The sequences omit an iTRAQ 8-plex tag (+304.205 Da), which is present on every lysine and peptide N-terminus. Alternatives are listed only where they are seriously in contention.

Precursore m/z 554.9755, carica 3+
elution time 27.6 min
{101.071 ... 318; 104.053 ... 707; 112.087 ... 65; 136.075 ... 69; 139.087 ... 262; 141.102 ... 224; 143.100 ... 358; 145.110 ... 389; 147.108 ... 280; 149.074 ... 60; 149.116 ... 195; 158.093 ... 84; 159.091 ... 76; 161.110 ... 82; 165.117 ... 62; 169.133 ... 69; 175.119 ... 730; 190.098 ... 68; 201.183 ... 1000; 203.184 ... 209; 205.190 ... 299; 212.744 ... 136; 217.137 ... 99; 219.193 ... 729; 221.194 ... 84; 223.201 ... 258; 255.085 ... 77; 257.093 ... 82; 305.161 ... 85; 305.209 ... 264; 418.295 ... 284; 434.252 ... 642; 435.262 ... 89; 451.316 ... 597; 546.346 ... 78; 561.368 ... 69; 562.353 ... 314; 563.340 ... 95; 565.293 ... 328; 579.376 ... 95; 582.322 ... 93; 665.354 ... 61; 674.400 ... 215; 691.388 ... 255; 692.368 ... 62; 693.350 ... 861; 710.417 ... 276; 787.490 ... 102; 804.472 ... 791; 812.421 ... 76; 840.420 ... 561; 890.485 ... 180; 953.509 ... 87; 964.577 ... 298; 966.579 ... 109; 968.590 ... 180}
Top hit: EMQFLMQK
Estimated confidence: confident
Mods: only the fixed ones | Molecular formula: C60[13C]14H123N17[15N]2O19S2 | Error: -2.9 ppm | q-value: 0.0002 | Precursor neutral mass: 1661.905 Da
Marked peaks:
immonium Q	101.071
immonium M	104.053
intact tag	305.209
b1	434.252
y1	451.316
y2-H2O	561.368
y2-NH3	562.353
b2	565.293
y2	579.376
a3	665.354
b3	693.350
y3	710.417
a4	812.421
b4	840.420
b5	953.509

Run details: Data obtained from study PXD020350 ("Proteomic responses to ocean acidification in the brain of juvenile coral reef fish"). The analysed material came from Acanthochromis polyacanthus. enzyme=trypsin. MS used: Q Exactive HF.